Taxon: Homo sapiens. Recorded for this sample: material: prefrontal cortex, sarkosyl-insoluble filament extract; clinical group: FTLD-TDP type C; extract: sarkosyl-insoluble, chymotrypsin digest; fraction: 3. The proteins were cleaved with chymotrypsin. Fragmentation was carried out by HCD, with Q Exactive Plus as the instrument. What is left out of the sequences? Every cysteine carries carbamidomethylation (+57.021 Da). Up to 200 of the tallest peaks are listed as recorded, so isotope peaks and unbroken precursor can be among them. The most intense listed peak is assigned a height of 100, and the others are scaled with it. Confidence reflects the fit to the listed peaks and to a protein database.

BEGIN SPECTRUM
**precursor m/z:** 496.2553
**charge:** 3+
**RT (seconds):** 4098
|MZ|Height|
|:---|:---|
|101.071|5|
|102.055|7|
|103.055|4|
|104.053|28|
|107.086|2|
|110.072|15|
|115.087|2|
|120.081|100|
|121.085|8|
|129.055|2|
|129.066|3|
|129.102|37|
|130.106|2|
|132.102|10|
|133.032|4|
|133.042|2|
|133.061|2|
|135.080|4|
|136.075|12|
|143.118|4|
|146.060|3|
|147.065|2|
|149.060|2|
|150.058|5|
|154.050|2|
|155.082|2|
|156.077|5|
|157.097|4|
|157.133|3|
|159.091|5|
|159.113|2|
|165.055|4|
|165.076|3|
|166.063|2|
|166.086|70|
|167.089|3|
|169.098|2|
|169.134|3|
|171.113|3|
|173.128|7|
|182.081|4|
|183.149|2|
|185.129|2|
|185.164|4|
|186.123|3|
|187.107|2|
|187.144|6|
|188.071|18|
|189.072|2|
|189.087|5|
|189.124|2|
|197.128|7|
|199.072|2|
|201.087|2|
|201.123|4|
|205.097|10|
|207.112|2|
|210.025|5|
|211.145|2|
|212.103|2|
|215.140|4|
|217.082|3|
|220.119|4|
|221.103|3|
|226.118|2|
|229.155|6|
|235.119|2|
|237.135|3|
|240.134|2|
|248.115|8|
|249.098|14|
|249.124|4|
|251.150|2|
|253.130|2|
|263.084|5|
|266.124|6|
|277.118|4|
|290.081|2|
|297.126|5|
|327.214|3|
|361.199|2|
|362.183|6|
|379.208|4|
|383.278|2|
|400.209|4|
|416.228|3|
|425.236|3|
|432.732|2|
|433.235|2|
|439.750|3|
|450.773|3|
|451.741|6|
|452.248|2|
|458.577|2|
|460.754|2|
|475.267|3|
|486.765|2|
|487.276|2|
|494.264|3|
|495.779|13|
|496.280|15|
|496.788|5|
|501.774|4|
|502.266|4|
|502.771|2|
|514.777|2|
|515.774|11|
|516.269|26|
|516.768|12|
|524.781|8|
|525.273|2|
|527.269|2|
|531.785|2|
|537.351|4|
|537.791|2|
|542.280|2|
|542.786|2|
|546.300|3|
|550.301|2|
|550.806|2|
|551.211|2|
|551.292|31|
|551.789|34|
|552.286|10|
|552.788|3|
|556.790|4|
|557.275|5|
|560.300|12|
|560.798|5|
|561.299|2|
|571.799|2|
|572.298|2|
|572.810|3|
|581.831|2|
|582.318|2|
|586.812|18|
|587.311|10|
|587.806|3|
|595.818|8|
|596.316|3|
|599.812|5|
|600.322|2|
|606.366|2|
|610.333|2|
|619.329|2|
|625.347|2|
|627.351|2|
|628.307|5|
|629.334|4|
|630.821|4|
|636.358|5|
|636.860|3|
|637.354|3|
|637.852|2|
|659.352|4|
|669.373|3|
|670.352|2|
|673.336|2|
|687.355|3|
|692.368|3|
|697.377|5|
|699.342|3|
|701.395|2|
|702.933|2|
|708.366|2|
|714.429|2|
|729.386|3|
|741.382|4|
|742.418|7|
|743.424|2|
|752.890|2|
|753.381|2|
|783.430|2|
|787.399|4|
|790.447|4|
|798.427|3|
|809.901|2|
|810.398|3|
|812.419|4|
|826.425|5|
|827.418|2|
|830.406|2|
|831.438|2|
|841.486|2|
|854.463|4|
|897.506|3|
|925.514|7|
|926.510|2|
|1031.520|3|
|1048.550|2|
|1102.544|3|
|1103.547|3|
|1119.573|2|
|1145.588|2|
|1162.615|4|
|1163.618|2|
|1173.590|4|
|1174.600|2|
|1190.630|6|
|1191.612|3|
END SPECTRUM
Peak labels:
120.081 Imm-F
166.086 y1
551.789 b10-NH3++
551.292 b10-H2O++
104.053 Imm-M
516.269 b9-NH3++
586.812 b11-H2O++
110.072 Imm-H
249.098 b2-NH3
560.300 b10++
516.768 b9-NH3++ isotope
515.774 b9-H2O++
552.286 b10-NH3++ isotope
587.311 b11-H2O++ isotope
595.818 b11++
121.085 Imm-F isotope
524.781 b9++
248.115 b2-H2O
102.055 Imm-E
266.124 b2
362.183 b3-NH3
1190.630 b11
451.741 b8-NH3++
101.071 a1
560.798 b10++ isotope
297.126 y2
379.208 b3
167.089 y1 isotope
416.228 b7-NH3++
596.316 b11++ isotope
1031.520 b9-NH3
552.788 b10-NH3++ 2nd isotope
157.133 int(IA-CO)
546.300 b5-NH3
475.267 b4-NH3
361.199 b3-H2O
185.129 int(IA)
1048.550 b9
201.087 int(EA)
561.299 b10++ 2nd isotope
251.150 int(HL)
Rank 1: QHLIAREAEAAMF, 99%
Mods: none | Calculated mass: 1485.7398 Da | Precursor error: +2.8 ppm | Bonds covered: 6 of 12 | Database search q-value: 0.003 | Source protein: Isoform M1 of Pyruvate kinase PKM (PKM, P14618-2) | Organism: Homo sapiens | Observed mass: 1485.744 Da